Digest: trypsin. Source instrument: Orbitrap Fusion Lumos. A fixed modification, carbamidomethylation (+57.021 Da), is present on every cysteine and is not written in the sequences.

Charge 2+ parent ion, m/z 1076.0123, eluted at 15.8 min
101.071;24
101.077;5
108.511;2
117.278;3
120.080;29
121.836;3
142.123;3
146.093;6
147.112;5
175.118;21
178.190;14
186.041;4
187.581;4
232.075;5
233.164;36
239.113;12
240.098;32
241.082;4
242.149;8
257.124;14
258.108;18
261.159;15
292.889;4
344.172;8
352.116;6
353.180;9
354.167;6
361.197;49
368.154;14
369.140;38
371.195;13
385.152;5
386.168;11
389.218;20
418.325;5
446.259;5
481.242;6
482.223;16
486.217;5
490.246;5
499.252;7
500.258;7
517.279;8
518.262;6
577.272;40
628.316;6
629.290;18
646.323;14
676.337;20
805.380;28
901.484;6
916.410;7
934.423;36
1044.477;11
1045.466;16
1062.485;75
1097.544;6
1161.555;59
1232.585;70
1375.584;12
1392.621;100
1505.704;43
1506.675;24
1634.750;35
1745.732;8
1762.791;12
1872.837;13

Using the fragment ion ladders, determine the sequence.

The precursor, m/z 1076.0123 with charge state 2+, has neutral mass 2150.010 Da.

y series, C-terminal end first, starting from the mass of water plus a proton (19.018):
y1 175.118: +156.100 = R
y2 361.197: +186.079 = W
y3 490.246: +129.049 = E
y4 577.272: +87.026 = S
y5 676.337: +99.065 = V
y6 805.380: +129.043 = E
y7 934.423: +129.043 = E
y8 1062.485: +128.062 = Q
y9 1161.555: +99.070 = V
y10 1232.585: +71.030 = A
y11 1392.621: +160.036 = C(+57.02)
y12 1505.704: +113.083 = L/I
y13 1634.750: +129.046 = E
y14 1762.791: +128.041 = Q
Subtracting the last y ion from MH+: 388.23 = a gap (residues unknown)

b fragments, read from the N-terminus, starting with one proton (1.007):
b2 261.159: +260.152 = tentatively F + L/I, order unknown
b3 389.218: +128.059 = Q
b4 517.279: +128.061 = Q
b5 646.323: +129.044 = E

The steps fix <260.152>QQELCAVQEEVSEWR, where a mass stands for residues that they leave open. Mass does not tell L from I, so L stands for either.

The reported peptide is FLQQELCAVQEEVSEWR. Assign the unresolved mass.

260.152 Da is FL, whose residues add up to 260.152.
Calculated mass 2150.010 Da; observed 2150.010 Da.

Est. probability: 99%
Ion assignments: 1392.621 y11, 1062.485 y8, 1232.585 y10, 1161.555 y9, 361.197 y2, 1505.704 y12, 577.272 y4, 233.164 a2, 934.423 y7, 1634.750 y13, 240.098 internal-QE-H2O, 120.080 immonium F, 805.380 y6, 101.071 immonium Q, 175.118 y1, 676.337 y5, 389.218 b3, 629.290 b5-NH3, 258.108 internal-QE, 1045.466 y8-NH3, 261.159 b2, 646.323 b5, 368.154 internal-QQE-H2O, 257.124 internal-QQ, 371.195 internal-QEL, 1872.837 y15-H2O, 1375.584 y11-NH3, 1762.791 y14, 386.168 internal-QQE, 1044.477 y8-H2O, 353.180 internal-QEL-H2O, 242.149 internal-LQ, 344.172 y2-NH3, 517.279 b4, 500.258 b4-NH3, 916.410 y7-H2O, 499.252 internal-LQQE, 628.316 b5-H2O, 490.246 y3, 486.217 internal-VQEE, 232.075 internal-CA